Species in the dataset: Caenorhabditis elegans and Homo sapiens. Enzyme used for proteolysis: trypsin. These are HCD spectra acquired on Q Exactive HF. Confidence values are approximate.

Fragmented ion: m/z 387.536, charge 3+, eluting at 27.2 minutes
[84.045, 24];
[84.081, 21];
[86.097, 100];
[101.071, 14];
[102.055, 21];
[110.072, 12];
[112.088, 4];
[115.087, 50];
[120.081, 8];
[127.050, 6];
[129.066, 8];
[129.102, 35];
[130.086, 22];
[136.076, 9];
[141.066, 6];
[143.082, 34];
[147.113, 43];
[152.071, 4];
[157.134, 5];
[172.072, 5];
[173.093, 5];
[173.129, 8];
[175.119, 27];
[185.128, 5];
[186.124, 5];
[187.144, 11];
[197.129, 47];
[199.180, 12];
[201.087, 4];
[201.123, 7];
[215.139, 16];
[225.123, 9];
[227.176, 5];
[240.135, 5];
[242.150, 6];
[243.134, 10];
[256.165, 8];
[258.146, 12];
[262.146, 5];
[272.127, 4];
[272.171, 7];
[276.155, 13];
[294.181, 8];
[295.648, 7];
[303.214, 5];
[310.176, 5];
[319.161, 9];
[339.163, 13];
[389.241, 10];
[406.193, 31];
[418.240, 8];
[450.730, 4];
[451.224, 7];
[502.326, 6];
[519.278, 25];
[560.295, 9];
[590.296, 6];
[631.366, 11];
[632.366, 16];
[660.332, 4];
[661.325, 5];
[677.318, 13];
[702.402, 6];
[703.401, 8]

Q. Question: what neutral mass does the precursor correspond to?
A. Using (m/z − 1.00728) × 3, the mass is 1159.586 Da.

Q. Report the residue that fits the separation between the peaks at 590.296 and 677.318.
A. Taking the difference yields 87.022, in agreement with serine (S), residue mass 87.032.

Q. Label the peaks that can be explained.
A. {"147.113": "y1+ +K", "303.214": "y2+ +R", "418.240": "y3+ +D", "590.296": "y5+ +GD", "295.648": "y5++", "677.318": "y6+ +S", "339.163": "y6++", "243.134": "b2+ +EL", "129.102": "y1-H2O+", "130.086": "y1-NH3+", "450.730": "y8-H2O++", "451.224": "y8-NH3++", "225.123": "b2-H2O+", "102.055": "a1+", "215.139": "a2+", "240.135": "internal LSG-H2O", "258.146": "internal LSG", "84.045": "immonium E-H2O", "84.081": "immonium K-NH3", "86.097": "immonium L/I", "101.071": "immonium Q", "112.088": "immonium R-NH3"}

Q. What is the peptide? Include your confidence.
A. ELQLSGDDRK, probability 99%

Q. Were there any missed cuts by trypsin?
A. 1 skipped, after R9.

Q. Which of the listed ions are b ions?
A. b2.

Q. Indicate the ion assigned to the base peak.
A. mz=86.097; ion=immonium L/I; description=the immonium ion of leucine or isoleucine

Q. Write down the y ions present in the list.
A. y1, y2, y3, y5 and y6.